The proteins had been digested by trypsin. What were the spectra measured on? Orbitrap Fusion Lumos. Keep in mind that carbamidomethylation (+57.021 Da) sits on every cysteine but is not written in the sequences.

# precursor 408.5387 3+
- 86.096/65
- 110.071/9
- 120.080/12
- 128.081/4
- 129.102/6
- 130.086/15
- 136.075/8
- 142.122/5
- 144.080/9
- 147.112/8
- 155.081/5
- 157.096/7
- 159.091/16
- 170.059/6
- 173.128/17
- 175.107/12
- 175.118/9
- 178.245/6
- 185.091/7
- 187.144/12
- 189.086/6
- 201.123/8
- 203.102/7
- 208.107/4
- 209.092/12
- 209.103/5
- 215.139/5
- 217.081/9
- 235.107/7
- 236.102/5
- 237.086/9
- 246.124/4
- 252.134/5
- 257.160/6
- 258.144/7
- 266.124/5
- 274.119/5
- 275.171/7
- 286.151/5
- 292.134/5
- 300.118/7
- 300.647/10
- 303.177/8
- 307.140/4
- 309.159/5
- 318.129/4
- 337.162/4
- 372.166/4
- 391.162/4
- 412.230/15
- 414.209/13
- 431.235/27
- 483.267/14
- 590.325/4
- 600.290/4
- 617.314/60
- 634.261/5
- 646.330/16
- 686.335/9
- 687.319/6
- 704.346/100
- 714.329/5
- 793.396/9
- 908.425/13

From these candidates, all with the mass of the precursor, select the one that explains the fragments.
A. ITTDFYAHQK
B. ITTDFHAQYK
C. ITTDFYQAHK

ITTDFYAHQK, listed as A.

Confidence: confident, 99%
Assignments: immonium L/I = 86.096; y5+ = 646.330; y1-NH3+ = 130.086; y3+ = 412.230; y4+ = 483.267; y7+ = 908.425; a2+ = 187.144; immonium F = 120.080; y6+ = 793.396; immonium H = 110.071; y1+ = 147.112; immonium Y = 136.075; y2+ = 275.171; internal-TTD-H2O = 300.118; y2-NH3+ = 258.144; y1-H2O+ = 129.102; y2-H2O+ = 257.160; b2+ = 215.139; internal-TTD = 318.129; internal-YAH = 372.166; y8+++ = 337.162